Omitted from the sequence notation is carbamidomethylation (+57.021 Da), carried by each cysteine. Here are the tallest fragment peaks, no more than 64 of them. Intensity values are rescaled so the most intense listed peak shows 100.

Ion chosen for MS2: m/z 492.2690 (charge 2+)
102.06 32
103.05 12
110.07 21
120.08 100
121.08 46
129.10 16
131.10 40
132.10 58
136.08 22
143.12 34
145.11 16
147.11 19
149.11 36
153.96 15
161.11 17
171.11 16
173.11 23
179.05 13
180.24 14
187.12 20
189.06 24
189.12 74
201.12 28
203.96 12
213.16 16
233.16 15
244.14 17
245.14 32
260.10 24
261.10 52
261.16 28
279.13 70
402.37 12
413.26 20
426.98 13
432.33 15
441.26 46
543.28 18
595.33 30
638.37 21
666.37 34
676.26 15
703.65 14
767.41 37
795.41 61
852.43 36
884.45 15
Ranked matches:
- RGNLPGAEGL - firm, 99%
Modifications: none
Elemental formula: C41H70N14O14
Theoretical neutral mass: 982.5196 Da
Precursor mass error: +3.9 ppm
Bonds covered: 5 of 9
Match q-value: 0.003
Observed mass: 982.523 Da
Termini: one end was not made by the enzyme
Annotated peaks:
102.06 32 E immonium
103.05 12 unassigned
110.07 21 unassigned
120.08 100 unassigned
121.08 46 unassigned
129.10 16 unassigned
131.10 40 unassigned
132.10 58 y1
136.08 22 unassigned
143.12 34 unassigned
145.11 16 unassigned
147.11 19 unassigned
149.11 36 unassigned
153.96 15 unassigned
161.11 17 unassigned
171.11 16 y2-H2O
173.11 23 unassigned
179.05 13 unassigned
180.24 14 unassigned
187.12 20 unassigned
189.06 24 unassigned
189.12 74 y2
201.12 28 unassigned
203.96 12 unassigned
213.16 16 unassigned
233.16 15 unassigned
244.14 17 unassigned
245.14 32 unassigned
260.10 24 unassigned
261.10 52 unassigned
261.16 28 unassigned
279.13 70 unassigned
402.37 12 unassigned
413.26 20 a4
426.98 13 unassigned
432.33 15 unassigned
441.26 46 b4
543.28 18 y6
595.33 30 b6
638.37 21 a7
666.37 34 b7
676.26 15 unassigned
703.65 14 unassigned
767.41 37 a8
795.41 61 b8
852.43 36 b9
884.45 15 unassigned

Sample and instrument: Derived from Physcomitrium patens. The sample: material: protonema; treatment: high light; time: 1 h; mixed genotypes: wild type background (plastid roGFP2 sensor line) and gr1 knockout. Protein digestion was performed with trypsin. The mass spectrometer used was Q Exactive, with HCD as the fragmentation method.